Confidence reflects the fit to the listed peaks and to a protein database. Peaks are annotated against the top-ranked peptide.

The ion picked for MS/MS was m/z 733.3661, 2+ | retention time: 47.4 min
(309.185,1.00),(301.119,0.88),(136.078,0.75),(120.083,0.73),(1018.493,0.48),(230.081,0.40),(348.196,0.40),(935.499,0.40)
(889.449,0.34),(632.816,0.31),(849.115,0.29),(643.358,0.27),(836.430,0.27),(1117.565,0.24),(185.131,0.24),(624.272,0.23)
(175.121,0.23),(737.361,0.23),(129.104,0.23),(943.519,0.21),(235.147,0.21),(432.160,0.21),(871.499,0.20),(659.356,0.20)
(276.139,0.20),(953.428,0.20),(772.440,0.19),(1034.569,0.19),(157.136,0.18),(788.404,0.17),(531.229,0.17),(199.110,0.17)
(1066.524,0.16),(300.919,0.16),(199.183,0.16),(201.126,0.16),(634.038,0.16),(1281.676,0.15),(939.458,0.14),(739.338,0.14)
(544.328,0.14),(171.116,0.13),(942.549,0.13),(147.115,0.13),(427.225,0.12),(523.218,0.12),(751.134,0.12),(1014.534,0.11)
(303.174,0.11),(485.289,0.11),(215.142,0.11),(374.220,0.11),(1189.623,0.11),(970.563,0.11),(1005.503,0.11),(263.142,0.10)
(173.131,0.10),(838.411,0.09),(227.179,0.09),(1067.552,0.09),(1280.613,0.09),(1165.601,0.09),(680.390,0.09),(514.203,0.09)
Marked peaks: 301.119 is b3 | 230.081 is b2 | 935.499 is y8 | 836.430 is y7 | 624.272 is y5 | 737.361 is y6 | 129.104 is y1-H2O | 432.160 is b4 | 871.499 is y8-CH4SO | 1034.569 is y9 | 531.229 is b5 | 147.115 is y1 | 970.563 is y9-CH4SO | 1165.601 is y10 | 514.203 is b5-NH3
Top hit: DNAMVVVITNM(+15.99)DK
P(correct): 0.99
Modified residues: oxidation on M11; Monoisotopic mass: 1464.6953 Da; Intensity explained: 27%; Bonds covered: 8 of 12; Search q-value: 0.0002; Organism: Carnobacterium maltaromaticum; Measured neutral mass: 1464.718 Da; Order taken from the database: D1-N2, T9-D12

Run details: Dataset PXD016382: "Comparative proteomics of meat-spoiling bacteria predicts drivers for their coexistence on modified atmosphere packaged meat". The peptides come from proteins digested with trypsin. Instrument used: Q Exactive HF-X. Fragmentation used: HCD.